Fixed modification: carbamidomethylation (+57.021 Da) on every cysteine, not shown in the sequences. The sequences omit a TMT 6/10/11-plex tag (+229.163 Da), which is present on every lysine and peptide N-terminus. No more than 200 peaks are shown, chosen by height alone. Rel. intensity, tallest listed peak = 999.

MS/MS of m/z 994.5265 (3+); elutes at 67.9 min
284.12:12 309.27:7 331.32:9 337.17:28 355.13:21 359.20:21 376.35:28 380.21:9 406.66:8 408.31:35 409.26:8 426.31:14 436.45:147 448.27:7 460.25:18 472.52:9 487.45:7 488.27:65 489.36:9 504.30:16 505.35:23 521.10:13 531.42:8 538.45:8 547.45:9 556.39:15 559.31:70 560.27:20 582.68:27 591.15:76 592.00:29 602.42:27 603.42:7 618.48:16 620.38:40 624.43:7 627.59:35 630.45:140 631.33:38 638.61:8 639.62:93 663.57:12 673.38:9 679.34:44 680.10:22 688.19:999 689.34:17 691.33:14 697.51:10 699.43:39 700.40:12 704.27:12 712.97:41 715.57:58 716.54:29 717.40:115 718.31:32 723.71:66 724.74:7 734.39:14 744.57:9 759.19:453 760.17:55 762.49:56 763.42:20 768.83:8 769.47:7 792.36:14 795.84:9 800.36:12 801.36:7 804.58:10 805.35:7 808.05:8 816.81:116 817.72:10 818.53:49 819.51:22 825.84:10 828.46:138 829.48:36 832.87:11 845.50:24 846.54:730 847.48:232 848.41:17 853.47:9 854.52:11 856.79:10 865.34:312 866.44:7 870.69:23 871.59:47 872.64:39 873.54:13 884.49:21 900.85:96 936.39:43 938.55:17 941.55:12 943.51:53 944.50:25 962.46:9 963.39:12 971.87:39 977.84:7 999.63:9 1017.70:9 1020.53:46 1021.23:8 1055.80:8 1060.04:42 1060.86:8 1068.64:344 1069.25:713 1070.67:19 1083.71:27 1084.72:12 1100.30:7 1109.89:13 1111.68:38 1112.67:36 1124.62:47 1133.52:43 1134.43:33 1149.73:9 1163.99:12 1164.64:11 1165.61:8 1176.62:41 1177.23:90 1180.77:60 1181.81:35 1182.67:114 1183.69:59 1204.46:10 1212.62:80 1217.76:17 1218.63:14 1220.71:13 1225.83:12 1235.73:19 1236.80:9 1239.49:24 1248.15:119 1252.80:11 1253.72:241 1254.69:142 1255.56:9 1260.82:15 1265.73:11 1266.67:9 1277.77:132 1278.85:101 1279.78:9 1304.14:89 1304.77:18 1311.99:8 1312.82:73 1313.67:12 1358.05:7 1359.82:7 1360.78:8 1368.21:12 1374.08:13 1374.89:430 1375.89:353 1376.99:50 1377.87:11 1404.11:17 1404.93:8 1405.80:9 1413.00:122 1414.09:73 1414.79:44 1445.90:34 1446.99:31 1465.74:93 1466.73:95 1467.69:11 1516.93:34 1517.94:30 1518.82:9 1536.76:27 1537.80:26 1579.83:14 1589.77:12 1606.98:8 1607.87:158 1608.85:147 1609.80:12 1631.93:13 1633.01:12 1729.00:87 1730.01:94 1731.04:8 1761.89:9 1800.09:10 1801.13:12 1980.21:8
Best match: EEAASEPPAAAPDAAPPPPDRPIEK (high, 99%)
PTMs: only the fixed ones
Elemental formula: C126[13C]8H211N31[15N]2O43
Theoretical neutral mass: 2980.5548 Da
Matched intensity: 69%
From protein: Protein CASC3 (CASC3, O15234)
Residues: 377-401
Annotation:
359.20 b1
376.35 y1
436.45 y5^2+
488.27 b2
489.36 b2 M+1
505.35 y2
559.31 b3
560.27 b3 M+1
602.42 a4
630.45 b4
631.33 b4 M+1
639.62 y9^2+
688.19 y10^2+
699.43 b5-H2O
700.40 b5-H2O M+1
715.57 y4
716.54 y4 M+1
717.40 b5
718.31 b5 M+1
759.19 y12^2+
816.81 y13^2+
818.53 a6
828.46 b6-H2O
829.48 b6-H2O M+1
846.54 b6
847.48 b6 M+1
865.34 y14^2+
871.59 y5
900.85 y15^2+
943.51 b7
944.50 b7 M+1
1068.64 y19^2+
1083.71 y7
1084.72 y7 M+1
1111.68 b9
1176.62 y21^2+
1180.77 y8
1181.81 y8 M+1
1182.67 b10 or b22^2+
1212.62 y22^2+
1248.15 y23^2+
1253.72 b11
1254.69 b11 M+1
1277.77 y9
1278.85 y9 M+1
1304.14 b24^2+
1374.89 y10
1375.89 y10 M+1
1445.90 y11
1446.99 y11 M+1
1465.74 b13
1466.73 b13 M+1
1516.93 y12
1517.94 y12 M+1
1536.76 b14
1537.80 b14 M+1
1607.87 b15
1608.85 b15 M+1
1729.00 y14
1730.01 y14 M+1

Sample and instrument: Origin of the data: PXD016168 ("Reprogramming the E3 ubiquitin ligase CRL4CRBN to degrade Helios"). Sample organism: Homo sapiens. Digestion protease: trypsin. How were the spectra acquired? On Orbitrap Fusion Lumos, using CID. Fragment tolerance: 0.5 m/z.